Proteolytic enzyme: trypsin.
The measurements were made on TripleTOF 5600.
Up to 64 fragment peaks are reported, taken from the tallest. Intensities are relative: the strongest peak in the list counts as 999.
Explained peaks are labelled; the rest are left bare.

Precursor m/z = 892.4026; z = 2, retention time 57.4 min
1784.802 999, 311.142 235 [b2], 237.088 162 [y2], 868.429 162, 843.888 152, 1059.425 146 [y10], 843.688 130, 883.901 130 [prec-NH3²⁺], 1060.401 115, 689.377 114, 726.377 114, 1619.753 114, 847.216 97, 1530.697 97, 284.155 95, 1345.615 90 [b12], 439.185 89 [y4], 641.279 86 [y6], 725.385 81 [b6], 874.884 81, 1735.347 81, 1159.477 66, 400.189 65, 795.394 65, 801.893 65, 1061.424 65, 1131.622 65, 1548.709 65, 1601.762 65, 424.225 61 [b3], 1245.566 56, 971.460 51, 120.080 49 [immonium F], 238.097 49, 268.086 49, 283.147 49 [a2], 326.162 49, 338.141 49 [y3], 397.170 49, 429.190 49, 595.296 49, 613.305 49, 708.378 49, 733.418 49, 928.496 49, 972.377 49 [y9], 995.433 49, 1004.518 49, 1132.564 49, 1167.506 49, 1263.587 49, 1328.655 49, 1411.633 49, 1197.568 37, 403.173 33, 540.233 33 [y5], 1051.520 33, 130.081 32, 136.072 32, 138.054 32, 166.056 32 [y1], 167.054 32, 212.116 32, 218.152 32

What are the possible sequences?
FYLSTISDTDTTTTAM[Oxidation] (prob. 0.99)

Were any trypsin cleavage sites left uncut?
There are none.